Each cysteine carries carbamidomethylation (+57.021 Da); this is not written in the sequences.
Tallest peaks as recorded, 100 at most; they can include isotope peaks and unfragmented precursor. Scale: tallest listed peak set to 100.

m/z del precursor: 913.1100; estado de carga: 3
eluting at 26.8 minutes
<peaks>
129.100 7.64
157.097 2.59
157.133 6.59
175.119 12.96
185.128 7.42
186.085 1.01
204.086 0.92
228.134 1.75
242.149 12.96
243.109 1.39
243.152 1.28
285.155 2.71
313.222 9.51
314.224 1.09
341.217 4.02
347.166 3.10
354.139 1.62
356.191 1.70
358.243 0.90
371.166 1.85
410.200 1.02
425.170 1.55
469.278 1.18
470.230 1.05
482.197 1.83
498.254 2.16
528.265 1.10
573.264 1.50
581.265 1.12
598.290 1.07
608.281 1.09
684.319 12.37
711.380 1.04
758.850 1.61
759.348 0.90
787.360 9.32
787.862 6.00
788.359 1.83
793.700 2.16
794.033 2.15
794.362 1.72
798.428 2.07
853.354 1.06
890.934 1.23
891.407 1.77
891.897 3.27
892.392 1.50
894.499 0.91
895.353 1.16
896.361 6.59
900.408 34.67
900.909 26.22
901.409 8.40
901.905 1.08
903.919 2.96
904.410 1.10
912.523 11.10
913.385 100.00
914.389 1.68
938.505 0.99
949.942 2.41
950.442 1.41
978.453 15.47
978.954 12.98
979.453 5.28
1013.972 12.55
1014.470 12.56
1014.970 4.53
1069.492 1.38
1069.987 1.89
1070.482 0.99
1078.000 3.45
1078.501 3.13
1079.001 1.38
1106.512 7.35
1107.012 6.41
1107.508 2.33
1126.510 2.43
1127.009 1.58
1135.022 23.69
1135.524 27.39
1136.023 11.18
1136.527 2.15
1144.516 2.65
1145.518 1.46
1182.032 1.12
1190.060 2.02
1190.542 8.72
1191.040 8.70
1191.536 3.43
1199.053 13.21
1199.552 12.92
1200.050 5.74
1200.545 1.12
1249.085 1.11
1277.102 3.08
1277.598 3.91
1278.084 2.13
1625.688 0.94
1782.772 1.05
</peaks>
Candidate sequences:
1. ALGVQGGQAGVPEGPGFCPQRTPEGDR | secure, 99%
Mods: only the fixed ones; Theoretical neutral mass: 2736.3038 Da; Error: +1.6 ppm; Intensity explained: 70%; Backbone bonds with an ion: 17 of 26; Source protein: Collagen alpha-3(V) chain (COL5A3, P25940); Observed mass: 2736.308 Da; Order not shown by the fragments: A1-L2, P12-E13, P15-F17, P19-T22, P23-E24, G25-D26
Interpreted peaks: 129.10 -> int GV-CO, 157.10 -> int GV, 157.13 -> a(2), 175.12 -> y(1), 185.13 -> b(2), 186.09 -> int QG, 228.13 -> int VQ, 242.15 -> b(3), 243.11 -> int QGG, 243.15 -> b(3) M+1, 285.16 -> int GVQ, 313.22 -> a(4), 314.22 -> a(4) M+1, 341.22 -> b(4), 347.17 -> y(3), 356.19 -> int QAGV, 371.17 -> int QGGQ, 469.28 -> b(5), 528.27 -> y(9)^2, 573.26 -> y(5), 608.28 -> y(10)^2, 711.38 -> b(8), 758.85 -> y(13)^2, 759.35 -> y(13)^2 M+1, 787.36 -> y(14)^2, 787.86 -> y(14)^2 M+1, 788.36 -> y(14)^2 M+2, 891.41 -> y(16)-H2O^2, 891.90 -> y(16)-NH3^2, 892.39 -> y(16)-NH3^2 M+1, 900.41 -> y(16)^2, 900.91 -> y(16)^2 M+1, 901.41 -> y(16)^2 M+2, 901.91 -> y(16)^2 M+3, 938.51 -> b(11), 949.94 -> y(17)^2, 950.44 -> y(17)^2 M+1, 978.45 -> y(18)^2, 978.95 -> y(18)^2 M+1, 979.45 -> y(18)^2 M+2, 1013.97 -> y(19)^2, 1014.47 -> y(19)^2 M+1, 1014.97 -> y(19)^2 M+2, 1069.49 -> y(20)-NH3^2, 1069.99 -> y(20)-NH3^2 M+1, 1070.48 -> y(20)-NH3^2 M+2, 1078.00 -> y(20)^2, 1078.50 -> y(20)^2 M+1, 1079.00 -> y(20)^2 M+2, 1106.51 -> y(21)^2, 1107.01 -> y(21)^2 M+1, 1107.51 -> y(21)^2 M+2, 1126.51 -> y(22)-NH3^2, 1127.01 -> y(22)-NH3^2 M+1, 1135.02 -> y(22)^2, 1135.52 -> y(22)^2 M+1, 1136.02 -> y(22)^2 M+2, 1136.53 -> y(22)^2 M+3, 1190.54 -> y(23)-NH3^2, 1191.04 -> y(23)-NH3^2 M+1, 1191.54 -> y(23)-NH3^2 M+2, 1199.05 -> y(23)^2, 1199.55 -> y(23)^2 M+1, 1200.05 -> y(23)^2 M+2, 1200.55 -> y(23)^2 M+3, 1277.10 -> y(25)^2, 1277.60 -> y(25)^2 M+1, 1782.77 -> y(16)-NH3

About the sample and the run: The specimen is from Homo sapiens. Sample conditions: material: urine; clinical group: healthy; extract: protein fraction (ultrafiltration retentate, digested); fraction: fraction 6; method: LC-MS/MS, Q Exactive. The spectra were recorded with HCD fragmentation.